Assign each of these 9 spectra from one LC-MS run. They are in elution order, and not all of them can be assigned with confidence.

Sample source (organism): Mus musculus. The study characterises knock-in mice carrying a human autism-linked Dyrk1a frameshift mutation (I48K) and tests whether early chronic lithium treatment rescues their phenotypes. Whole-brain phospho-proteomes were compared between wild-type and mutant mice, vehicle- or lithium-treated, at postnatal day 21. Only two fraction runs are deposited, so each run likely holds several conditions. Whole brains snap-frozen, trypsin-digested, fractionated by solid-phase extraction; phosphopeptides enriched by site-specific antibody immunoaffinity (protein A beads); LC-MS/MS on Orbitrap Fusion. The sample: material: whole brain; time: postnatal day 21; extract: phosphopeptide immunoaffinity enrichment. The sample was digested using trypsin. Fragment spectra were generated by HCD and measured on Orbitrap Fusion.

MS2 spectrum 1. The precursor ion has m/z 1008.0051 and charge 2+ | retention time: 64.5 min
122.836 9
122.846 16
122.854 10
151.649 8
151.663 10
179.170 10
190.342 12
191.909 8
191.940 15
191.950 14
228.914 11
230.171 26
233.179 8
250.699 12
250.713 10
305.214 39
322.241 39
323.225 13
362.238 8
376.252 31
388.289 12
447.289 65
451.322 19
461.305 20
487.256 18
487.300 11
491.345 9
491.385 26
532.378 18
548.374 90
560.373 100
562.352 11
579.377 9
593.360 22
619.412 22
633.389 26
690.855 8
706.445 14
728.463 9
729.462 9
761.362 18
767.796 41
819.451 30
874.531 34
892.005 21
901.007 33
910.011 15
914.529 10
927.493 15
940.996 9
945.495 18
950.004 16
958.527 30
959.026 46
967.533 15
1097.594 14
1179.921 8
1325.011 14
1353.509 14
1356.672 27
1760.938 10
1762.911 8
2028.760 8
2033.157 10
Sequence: (+304.21)-GVTAS(+79.97)SSS(+79.97)PASAPK(+304.21)
Certainty: unlikely, 35%
Competing matches: (+304.21)-GVTASS(+79.97)SS(+79.97)PASAPK(+304.21) (unlikely, 15%); (+304.21)-GVTASSS(+79.97)S(+79.97)PASAPK(+304.21) (unlikely, 10%); (+304.21)-GVTAS(+79.97)SS(+79.97)SPASAPK(+304.21) (unlikely, 10%); something unlisted (unlikely, 30%)
Marked peaks, taking the likeliest candidate:
mz,ion
305.214,whole tag
362.238,b(1)+
451.322,y(1)+
461.305,b(2)+
548.374,y(2)+
562.352,b(3)+
619.412,y(3)+
633.389,b(4)+
706.445,y(4)+
874.531,y(6)+

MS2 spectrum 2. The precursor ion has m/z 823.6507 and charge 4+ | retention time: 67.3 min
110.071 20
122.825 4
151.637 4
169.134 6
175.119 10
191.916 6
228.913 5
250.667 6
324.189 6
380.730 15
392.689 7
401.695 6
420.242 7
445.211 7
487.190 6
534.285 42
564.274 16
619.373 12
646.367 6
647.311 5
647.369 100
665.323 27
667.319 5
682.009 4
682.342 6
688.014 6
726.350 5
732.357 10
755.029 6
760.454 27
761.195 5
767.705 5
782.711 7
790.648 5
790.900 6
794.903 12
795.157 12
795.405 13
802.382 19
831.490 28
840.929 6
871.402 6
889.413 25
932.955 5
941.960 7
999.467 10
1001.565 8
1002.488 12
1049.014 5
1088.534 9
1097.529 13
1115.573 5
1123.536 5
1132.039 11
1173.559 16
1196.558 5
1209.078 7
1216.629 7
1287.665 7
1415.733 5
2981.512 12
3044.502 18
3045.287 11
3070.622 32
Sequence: (+304.21)-DNIIATS(+79.97)PVDSNHQQATLLSHTSSSQR
Certainty: likely, 80%
Competing matches: (+304.21)-DNIIAT(+79.97)SPVDSNHQQATLLSHTSSSQR (unlikely, 10%); (+304.21)-DNIIATSPVDS(+79.97)NHQQATLLSHTSSSQR (unlikely, 10%)
Marked peaks, taking the likeliest candidate:
mz,ion
110.071,imm H
175.119,y(1)+
392.689,y(7)-H2O++
401.695,y(7)++
420.242,b(1)+
445.211,y(8)++
534.285,b(2)+
564.274,y(5)+
619.373,a(3)+
647.311,y(6)-H2O+
647.369,b(3)+
665.323,y(6)+
760.454,b(4)+
802.382,y(7)+
831.490,b(5)+
840.929,y(15)++
871.402,y(8)-H2O+
889.413,y(8)+
932.955,y(17)-NH3++
1001.565,b(7)-H3PO4+
1115.573,y(10)+
1216.629,y(11)+
1287.665,y(12)+
1415.733,y(13)+

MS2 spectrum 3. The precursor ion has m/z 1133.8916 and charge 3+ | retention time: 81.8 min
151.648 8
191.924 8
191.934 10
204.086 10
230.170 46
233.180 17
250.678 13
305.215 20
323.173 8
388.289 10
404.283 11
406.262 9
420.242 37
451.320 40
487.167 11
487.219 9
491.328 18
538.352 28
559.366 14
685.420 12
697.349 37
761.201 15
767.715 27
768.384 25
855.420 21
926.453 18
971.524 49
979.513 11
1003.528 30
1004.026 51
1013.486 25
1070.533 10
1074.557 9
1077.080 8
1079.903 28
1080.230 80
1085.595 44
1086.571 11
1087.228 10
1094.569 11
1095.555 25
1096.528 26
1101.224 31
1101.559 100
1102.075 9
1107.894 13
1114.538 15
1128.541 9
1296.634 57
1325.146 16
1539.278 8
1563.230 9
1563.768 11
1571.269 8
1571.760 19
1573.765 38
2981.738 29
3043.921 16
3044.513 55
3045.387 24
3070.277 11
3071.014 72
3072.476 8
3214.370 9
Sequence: (+304.21)-DYNASASTIS(+79.97)PPSSM(+15.99)EEDK(+304.21)FSK(+304.21)
Certainty: confident, 98%
Theoretical neutral mass: 3398.6411 Da
Marked peaks:
mz,ion
305.215,whole tag
420.242,b(1)+
451.320,y(1)+
538.352,y(2)+
559.366,y(4)++
685.420,y(3)+
697.349,b(3)+
768.384,b(4)+
855.420,b(5)+
926.453,b(6)+
971.524,y(12)-CH4SO++
1003.528,y(12)++
1004.026,y(12)++ iso1
1013.486,b(7)+
1094.569,y(14)-H3PO4++
1096.528,b(8)-H2O+
1101.224,precursor-H3PO4+++
1101.559,precursor-H3PO4+++ iso1
1114.538,b(8)+
1296.634,b(10)-H3PO4+

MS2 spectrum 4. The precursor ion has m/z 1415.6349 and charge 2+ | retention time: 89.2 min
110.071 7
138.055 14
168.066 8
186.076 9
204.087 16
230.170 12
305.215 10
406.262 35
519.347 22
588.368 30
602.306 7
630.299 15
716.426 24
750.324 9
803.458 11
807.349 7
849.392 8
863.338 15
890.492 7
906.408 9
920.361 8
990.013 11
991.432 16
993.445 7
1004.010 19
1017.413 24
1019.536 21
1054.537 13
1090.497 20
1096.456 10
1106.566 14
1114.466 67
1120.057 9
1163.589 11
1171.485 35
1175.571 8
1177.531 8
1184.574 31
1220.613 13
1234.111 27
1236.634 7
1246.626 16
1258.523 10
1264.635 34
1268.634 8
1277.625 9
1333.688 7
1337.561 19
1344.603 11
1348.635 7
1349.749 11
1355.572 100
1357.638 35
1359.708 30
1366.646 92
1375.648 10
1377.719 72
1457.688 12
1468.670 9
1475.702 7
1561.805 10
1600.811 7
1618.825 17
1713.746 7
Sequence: (+304.21)-TLS(+79.97)QSSESGTLPSGPPGHTMEVSC(+57.02)
Certainty: likely, 75%
Competing matches: (+304.21)-TLSQS(+79.97)SESGTLPSGPPGHTMEVSC(+57.02) (unlikely, 10%); (+304.21)-TLSQSS(+79.97)ESGTLPSGPPGHTMEVSC(+57.02) (unlikely, 10%)
Marked peaks, taking the likeliest candidate:
mz,ion
110.071,imm H
305.215,whole tag
406.262,b(1)+
519.347,b(2)+
588.368,b(3)-H3PO4+
716.426,b(4)-H3PO4+
803.458,b(5)-H3PO4+
863.338,y(7)+
890.492,b(6)-H3PO4+
920.361,y(8)+
1004.010,b(18)-H3PO4++
1017.413,y(9)+
1019.536,b(7)-H3PO4+
1054.537,b(19)-H3PO4++
1096.456,y(10)-H2O+
1106.566,b(8)-H3PO4+
1114.466,y(10)+
1120.057,b(20)-H3PO4++
1163.589,b(9)-H3PO4+
1171.485,y(11)+
1184.574,b(21)-H3PO4++
1234.111,b(22)-H3PO4++
1258.523,y(12)+
1264.635,b(10)-H3PO4+
1277.625,b(23)-H3PO4++
1337.561,y(13)-H2O+
1344.603,b(10)-H2O+
1355.572,y(13)+
1366.646,precursor-H3PO4++
1377.719,b(11)-H3PO4+
1457.688,b(11)-H2O+
1475.702,b(11)+
1561.805,b(13)-H3PO4+
1618.825,b(14)-H3PO4+
1713.746,y(17)+

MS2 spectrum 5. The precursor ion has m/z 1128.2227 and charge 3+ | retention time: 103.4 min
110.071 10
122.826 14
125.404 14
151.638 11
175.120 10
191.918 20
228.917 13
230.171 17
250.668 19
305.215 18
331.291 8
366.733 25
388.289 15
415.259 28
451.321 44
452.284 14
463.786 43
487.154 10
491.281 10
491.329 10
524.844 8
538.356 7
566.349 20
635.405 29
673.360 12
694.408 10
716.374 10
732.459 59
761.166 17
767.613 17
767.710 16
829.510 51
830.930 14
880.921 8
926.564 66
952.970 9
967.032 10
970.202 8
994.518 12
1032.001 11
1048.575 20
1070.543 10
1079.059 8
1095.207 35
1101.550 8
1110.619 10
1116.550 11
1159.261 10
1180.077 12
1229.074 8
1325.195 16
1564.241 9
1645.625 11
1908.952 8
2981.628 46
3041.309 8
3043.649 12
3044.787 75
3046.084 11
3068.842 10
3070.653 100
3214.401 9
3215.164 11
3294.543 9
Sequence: (+304.21)-FPVREDLS(+79.97)DVTDEDTGPAQPPPPSK(+304.21)
Certainty: confident, 98%
Theoretical neutral mass: 3381.6627 Da
Marked peaks:
mz,ion
305.215,whole tag
366.733,y(4)++
415.259,y(5)++
451.321,y(1)+
452.284,b(1)+
463.786,y(6)++
538.356,y(2)+
635.405,y(3)+
673.360,b(9)-H3PO4++
732.459,y(4)+
829.510,y(5)+
830.930,b(12)-H3PO4++
926.564,y(6)+
952.970,b(14)-H3PO4++
1032.001,b(16)-H3PO4++
1048.575,b(6)+
1180.077,b(19)-H3PO4++

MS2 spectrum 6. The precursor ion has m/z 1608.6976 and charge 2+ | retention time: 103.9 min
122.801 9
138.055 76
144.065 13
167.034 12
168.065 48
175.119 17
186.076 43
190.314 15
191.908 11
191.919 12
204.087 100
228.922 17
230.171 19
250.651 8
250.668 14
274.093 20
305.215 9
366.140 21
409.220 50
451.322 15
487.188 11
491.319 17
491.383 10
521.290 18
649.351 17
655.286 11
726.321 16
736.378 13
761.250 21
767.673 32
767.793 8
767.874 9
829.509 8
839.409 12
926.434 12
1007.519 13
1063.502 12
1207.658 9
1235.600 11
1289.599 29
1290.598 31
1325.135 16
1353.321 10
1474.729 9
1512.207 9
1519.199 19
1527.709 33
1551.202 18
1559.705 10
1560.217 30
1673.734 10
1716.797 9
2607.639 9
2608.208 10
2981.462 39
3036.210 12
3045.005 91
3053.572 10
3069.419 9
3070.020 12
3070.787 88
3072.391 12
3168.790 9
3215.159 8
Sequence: (+304.21)-SEQSS(+79.97)M(+15.99)SIEFGQESPEHSLAMDFSR
Certainty: possible, 55%
Competing matches: (+304.21)-SEQSSM(+15.99)S(+79.97)IEFGQESPEHSLAMDFSR (unlikely, 25%); something unlisted (unlikely, 20%)
Marked peaks, taking the likeliest candidate:
mz,ion
175.119,y(1)+
305.215,whole tag
409.220,y(3)+
521.290,b(2)+
649.351,b(3)+
655.286,y(5)+
726.321,y(6)+
736.378,b(4)+
839.409,y(7)+
926.434,y(8)+
1063.502,y(9)+
1289.599,y(11)+
1290.598,y(11)+ iso1
1559.705,precursor-H3PO4++
1560.217,precursor-H3PO4++ iso1
1673.734,y(15)-NH3+

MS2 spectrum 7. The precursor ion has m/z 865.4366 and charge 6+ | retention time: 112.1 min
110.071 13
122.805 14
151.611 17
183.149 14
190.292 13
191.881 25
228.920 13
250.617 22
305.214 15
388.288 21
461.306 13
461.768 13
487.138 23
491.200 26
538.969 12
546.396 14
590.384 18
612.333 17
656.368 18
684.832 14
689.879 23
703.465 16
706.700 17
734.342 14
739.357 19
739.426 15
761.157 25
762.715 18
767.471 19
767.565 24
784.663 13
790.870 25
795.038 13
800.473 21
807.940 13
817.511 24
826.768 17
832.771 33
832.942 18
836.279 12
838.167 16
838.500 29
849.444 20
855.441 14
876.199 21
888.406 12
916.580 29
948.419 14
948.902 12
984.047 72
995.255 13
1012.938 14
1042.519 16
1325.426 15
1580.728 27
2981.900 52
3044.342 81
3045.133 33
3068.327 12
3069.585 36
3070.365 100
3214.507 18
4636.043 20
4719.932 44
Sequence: (+304.21)-GSYM(+15.99)EVEDNRS(+79.97)QVET(+79.97)EDLILK(+304.21)PGVVHVIDIDRGEEK(+304.21)
Certainty: probable, 90%
Theoretical neutral mass: 5186.5706 Da
Marked peaks:
mz,ion
110.071,imm H
305.214,whole tag
461.768,y(5)++
538.969,y(11)+++
612.333,b(3)+
656.368,y(15)+++
689.879,y(9)++
739.426,y(10)++
800.473,y(16)+++
807.940,y(11)++
838.167,y(17)+++
838.500,y(17)+++ iso1
888.406,b(5)+
948.419,b(13)++
984.047,y(15)++
1012.938,b(14)++

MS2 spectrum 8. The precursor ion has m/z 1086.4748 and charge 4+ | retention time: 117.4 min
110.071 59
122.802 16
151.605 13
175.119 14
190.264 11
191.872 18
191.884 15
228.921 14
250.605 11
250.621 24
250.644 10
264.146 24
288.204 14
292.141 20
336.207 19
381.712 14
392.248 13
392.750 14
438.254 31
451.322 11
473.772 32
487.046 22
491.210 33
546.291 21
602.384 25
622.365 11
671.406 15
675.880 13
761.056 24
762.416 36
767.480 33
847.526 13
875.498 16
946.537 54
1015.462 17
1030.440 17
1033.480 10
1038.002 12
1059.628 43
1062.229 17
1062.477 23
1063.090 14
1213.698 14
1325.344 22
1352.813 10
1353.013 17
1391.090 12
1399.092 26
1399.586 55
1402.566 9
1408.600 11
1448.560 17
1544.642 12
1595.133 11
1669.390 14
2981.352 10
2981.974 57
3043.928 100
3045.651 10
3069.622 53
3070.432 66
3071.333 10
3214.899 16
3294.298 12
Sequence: (+304.21)-SPLC(+57.02)LALPGHPGALEGRPEEDEDTEDS(+79.97)EES(+79.97)DEELR
Certainty: likely, 65%
Competing matches: (+304.21)-SPLC(+57.02)LALPGHPGALEGRPEEDEDT(+79.97)EDSEES(+79.97)DEELR (unlikely, 15%); (+304.21)-SPLC(+57.02)LALPGHPGALEGRPEEDEDT(+79.97)EDS(+79.97)EESDEELR (unlikely, 5%)
Marked peaks, taking the likeliest candidate:
mz,ion
110.071,imm H
175.119,y(1)+
288.204,y(2)+
292.141,int. PGH
392.248,b(1)+
546.291,y(4)+
602.384,b(3)+
675.880,b(10)++
762.416,b(4)+
875.498,b(5)+
946.537,b(6)+
1059.628,b(7)+
1213.698,b(9)+

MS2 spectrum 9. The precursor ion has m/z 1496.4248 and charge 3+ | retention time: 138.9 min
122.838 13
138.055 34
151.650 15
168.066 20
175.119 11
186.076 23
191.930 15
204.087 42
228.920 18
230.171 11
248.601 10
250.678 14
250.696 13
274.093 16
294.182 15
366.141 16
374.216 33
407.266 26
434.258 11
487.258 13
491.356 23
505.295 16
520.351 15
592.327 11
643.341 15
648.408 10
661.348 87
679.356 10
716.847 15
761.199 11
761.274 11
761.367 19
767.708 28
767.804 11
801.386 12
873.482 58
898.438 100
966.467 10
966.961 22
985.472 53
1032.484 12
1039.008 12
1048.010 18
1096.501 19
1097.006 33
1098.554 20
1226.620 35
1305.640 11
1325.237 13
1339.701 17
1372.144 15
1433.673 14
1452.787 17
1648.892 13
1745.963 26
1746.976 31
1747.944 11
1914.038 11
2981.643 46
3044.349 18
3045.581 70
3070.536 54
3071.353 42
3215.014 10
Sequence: (+304.21)-EASSPPT(+79.97)HIQLQEEMEPVEGPAPPVLIQLSPPNTDAGAR
Certainty: possible, 55%
Competing matches: (+304.21)-EASS(+79.97)PPTHIQLQEEMEPVEGPAPPVLIQLSPPNTDAGAR (unlikely, 35%)
Marked peaks, taking the likeliest candidate:
mz,ion
175.119,y(1)+
294.182,int. PPV
374.216,y(4)+
407.266,int. PPVL
434.258,b(1)+
505.295,b(2)+
520.351,int. PPVLI
592.327,b(3)+
648.408,int. PPVLIQ
661.348,b(4)-H2O+
679.356,b(4)+
716.847,b(10)++
801.386,y(8)+
873.482,y(17)++
898.438,y(9)+
966.467,b(14)++
966.961,b(14)++ iso1
985.472,y(10)+
1096.501,b(16)++
1097.006,b(16)++ iso1
1098.554,y(11)+
1226.620,y(12)+
1339.701,y(13)+
1452.787,y(14)+
1648.892,y(16)+
1745.963,y(17)+
1746.976,y(17)+ iso1
1914.038,y(19)+